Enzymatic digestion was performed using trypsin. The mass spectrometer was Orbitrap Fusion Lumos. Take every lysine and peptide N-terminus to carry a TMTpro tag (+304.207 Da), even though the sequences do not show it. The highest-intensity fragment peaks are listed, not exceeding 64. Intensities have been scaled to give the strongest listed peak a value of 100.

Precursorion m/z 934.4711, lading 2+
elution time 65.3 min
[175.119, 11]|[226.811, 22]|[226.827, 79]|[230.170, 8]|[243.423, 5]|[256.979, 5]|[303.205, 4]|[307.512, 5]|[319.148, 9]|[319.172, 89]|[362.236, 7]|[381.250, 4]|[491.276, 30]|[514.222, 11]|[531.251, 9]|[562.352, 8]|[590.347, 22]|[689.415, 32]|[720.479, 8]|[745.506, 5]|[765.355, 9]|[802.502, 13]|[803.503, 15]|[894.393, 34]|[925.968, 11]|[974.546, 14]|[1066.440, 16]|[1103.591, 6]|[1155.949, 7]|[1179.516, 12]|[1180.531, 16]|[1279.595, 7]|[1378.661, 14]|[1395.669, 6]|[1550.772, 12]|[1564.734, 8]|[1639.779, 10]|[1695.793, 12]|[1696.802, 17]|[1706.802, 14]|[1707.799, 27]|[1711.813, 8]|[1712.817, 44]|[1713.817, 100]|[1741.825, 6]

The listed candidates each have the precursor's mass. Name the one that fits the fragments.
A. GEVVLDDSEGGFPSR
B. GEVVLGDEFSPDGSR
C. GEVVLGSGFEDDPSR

Option: B; peptide: GEVVLGDEFSPDGSR. Compare the matched b and y ions: 8 for A, 14 for B and 8 for C.

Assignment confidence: secure, 99%
Fragment ions:
* 319.172 = y(3)
* 894.393 = y(8)
* 689.415 = b(4)
* 491.276 = b(2)
* 590.347 = b(3)
* 1066.440 = y(10)
* 974.546 = b(7)
* 802.502 = b(5)
* 1179.516 = y(11)
* 514.222 = y(5)-NH3
* 175.119 = y(1)
* 531.251 = y(5)
* 765.355 = y(7)
* 562.352 = a(3)
* 362.236 = b(1)
* 1103.591 = b(8)